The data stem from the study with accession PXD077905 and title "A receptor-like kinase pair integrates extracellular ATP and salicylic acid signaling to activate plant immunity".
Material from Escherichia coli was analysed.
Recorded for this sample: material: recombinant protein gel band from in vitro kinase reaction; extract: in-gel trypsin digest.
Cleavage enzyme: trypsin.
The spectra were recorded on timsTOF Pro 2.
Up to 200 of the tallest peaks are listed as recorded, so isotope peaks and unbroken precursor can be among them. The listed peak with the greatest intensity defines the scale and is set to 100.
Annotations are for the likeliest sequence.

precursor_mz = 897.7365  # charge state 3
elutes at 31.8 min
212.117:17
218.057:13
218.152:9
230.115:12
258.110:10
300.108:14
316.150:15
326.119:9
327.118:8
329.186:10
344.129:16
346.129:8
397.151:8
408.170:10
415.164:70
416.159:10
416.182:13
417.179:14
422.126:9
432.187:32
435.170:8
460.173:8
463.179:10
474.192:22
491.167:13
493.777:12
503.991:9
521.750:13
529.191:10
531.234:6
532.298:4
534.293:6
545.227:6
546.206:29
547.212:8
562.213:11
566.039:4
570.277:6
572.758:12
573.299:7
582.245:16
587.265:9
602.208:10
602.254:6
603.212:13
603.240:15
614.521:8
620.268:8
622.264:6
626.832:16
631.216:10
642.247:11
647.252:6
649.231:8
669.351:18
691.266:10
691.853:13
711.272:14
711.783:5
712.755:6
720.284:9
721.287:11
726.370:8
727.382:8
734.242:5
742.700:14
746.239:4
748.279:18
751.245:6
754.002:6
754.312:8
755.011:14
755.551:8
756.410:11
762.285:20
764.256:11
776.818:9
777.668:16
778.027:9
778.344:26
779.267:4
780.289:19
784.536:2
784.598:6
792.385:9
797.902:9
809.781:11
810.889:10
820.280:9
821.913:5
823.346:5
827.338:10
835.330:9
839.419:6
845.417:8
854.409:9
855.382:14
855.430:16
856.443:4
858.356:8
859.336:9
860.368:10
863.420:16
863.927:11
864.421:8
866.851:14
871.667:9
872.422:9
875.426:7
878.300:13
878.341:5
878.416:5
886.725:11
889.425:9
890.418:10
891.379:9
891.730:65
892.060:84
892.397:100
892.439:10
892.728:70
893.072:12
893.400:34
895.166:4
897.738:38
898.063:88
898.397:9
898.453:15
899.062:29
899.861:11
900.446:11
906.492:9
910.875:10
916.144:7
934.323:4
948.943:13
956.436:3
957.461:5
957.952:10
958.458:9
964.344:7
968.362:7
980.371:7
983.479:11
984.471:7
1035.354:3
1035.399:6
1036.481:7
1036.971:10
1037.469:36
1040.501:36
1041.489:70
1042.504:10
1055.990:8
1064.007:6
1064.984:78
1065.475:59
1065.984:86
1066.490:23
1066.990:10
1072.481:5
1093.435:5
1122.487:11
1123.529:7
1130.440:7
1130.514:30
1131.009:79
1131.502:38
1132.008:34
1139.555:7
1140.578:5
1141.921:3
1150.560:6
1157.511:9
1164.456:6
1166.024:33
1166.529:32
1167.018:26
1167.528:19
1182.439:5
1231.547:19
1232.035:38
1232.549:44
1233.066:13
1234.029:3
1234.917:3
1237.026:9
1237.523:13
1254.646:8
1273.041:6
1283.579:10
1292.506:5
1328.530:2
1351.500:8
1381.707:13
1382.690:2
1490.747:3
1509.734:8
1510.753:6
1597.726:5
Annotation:
y2 +AK 218.152
y4 +WQ 532.298
y5 +H 669.351
y6 +G 726.370
y8 +EQ 983.479
y9 +G 1040.501
y10 +V 1139.555
y11^2 +L 626.832
y12 +E 1381.707
y13 +Q 1509.734
y15^2 +SE 863.420
y17^2 +C(cam)W 1036.481
y18^2 +G 1064.984
y19^2 +M 1130.514
y20^2 +A 1166.024
y21^2 +M 1231.547
b2 +QT 230.115
b4 +MA 432.187
b6 +MG 620.268
b7 +C(cam) 780.289
b10 +WSE 1182.439
b22^2 1273.041
y3-NH3 329.186
y14-H2O^2 810.889
y15-H2O^2 854.409
y18-H2O^2 1055.990
y20-NH3^2 1157.511
b3-NH3 344.129
b4-NH3 415.164
b5-H2O 545.227
b5-NH3 546.206
b6-H2O 602.254
b6-NH3 603.240
b7-H2O 762.285
b9-H2O 1035.399
b11-H2O 1292.506
p-H2O^3 891.730
p^3 897.738
b5-NH3 M+1 547.212
y15^2 M+1 863.927
y15^2 M+2 864.421
p-H2O^3 M+1 892.060
p-H2O^3 M+2 892.397
p-H2O^3 M+3 892.728
y19^2 M+1 1131.009
y19^2 M+2 1131.502
y19^2 M+3 1132.008
y20^2 M+1 1166.529
Ranking:
* QTMAMGC(cam)WSEQELVGEQGHWQAK (prob. 0.99)
Modifications: carbamidomethylation on C7; Elemental formula: C114H171N33O37S3; Mass error: +7.5 ppm; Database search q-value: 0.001; Protein: UDP-N-acetylmuramate--L-alanyl-gamma-D-glutamyl-meso-2,6-diaminoheptandioate ligase (mpl, P37773); Location: 228-250; Observed mass: 2690.188 Da